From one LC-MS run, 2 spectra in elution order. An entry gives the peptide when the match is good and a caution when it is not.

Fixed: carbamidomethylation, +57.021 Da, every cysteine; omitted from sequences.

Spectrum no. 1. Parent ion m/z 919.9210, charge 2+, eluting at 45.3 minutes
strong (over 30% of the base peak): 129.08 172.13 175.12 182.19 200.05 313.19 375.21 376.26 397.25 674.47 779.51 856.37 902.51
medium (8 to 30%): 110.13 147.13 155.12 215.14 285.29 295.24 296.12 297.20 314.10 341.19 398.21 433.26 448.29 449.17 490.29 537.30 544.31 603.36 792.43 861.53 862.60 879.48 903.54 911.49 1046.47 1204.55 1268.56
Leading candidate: QAITSAGTGCM[Oxidation]AALDAER (90%)
Peak assignments: 172.13 [a2]; 175.12 [y1]; 182.19 [b2-18]; 200.05 [b2]; 285.29 [a3]; 295.24 [b3-18]; 296.12 [b3-17]; 313.19 [b3]; 375.21 [y3]; 397.25 [b4-17]; 490.29 [y4]; 544.31 [a6]; 603.36 [y5]; 674.47 [y6]; 856.37 [y17(2+)]

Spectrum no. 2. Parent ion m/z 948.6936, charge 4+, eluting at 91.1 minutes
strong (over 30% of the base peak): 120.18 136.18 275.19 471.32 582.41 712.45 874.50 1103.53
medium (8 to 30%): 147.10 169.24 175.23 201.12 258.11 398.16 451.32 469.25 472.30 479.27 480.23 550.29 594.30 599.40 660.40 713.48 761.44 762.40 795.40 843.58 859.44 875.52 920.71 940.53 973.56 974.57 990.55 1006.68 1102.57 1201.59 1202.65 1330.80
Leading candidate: YSM[Oxidation]PVPMM[Oxidation]NIINGGEHADNNVDIQEFMIQPVGAK (40%); else YSM[Oxidation]PVPM[Oxidation]MNIINGGEHADNNVDIQEFMIQPVGAK (40%); else YSM[Oxidation]PVPMMNIINGGEHADNNVDIQEFM[Oxidation]IQPVGAK (5%)
Peak assignments (first sequence): 120.18 [F immonium]; 136.18 [Y immonium]; 147.10 [y1]; 201.12 [y2-17]; 258.11 [y3-17]; 275.19 [y3]; 398.16 [b3]; 471.32 [y5]; 472.30 [y5+i]; 582.41 [y6-17]; 594.30 [b5]; 599.40 [y6]; 712.45 [y7]; 713.48 [y7+i]; 843.58 [y8]; 973.56 [y9-17]; 974.57 [y9-17+i]; 990.55 [y9]; 1102.57 [y10-17]

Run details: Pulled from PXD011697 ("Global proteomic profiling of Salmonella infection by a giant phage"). The sample originates from Salmonella phage SPN3US. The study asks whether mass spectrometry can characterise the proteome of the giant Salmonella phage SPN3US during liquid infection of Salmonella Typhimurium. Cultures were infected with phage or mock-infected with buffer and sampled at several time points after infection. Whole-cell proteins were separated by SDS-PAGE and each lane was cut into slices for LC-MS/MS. Conditions of this sample: material: cells; medium: M9CA medium with glucose. The proteins underwent trypsin digestion. Spectra were acquired on Orbitrap Fusion Lumos. Fragment masses are of low resolution, good to about 0.5 m/z.